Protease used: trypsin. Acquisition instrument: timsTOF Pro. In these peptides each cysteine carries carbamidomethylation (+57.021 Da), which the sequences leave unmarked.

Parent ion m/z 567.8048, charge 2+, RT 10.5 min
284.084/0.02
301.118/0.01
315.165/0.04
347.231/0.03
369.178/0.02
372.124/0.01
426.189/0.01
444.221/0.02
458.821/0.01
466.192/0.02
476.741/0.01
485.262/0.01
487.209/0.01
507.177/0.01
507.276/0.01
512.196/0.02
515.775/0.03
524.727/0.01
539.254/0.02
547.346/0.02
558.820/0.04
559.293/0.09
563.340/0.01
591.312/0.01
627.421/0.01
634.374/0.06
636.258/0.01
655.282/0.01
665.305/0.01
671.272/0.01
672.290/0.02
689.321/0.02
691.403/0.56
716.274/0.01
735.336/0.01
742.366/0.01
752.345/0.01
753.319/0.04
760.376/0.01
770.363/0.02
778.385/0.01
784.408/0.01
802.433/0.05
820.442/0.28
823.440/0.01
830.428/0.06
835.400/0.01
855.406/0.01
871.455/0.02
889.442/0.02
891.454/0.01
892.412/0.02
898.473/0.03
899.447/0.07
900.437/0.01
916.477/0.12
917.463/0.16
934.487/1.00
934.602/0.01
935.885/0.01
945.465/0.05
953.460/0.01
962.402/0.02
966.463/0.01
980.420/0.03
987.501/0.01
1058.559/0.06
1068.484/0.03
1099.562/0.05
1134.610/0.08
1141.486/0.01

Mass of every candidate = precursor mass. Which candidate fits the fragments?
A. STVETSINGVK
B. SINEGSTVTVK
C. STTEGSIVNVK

Answer: B
In terms of matched b and y ions, the counts are 1 for A, 9 for B and 1 for C.

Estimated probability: 99%
Ion assignments:
934.487,y9
691.403,y7
820.442,y8
917.463,y9-NH3
916.477,y9-H2O
559.293,precursor-NH3++
1134.610,precursor
634.374,y6
802.433,y8-H2O
315.165,b3
347.231,y3
515.775,y10-NH3++
770.363,b8-H2O
547.346,y5
672.290,b7-NH3
689.321,b7
889.442,b9
301.118,int NEG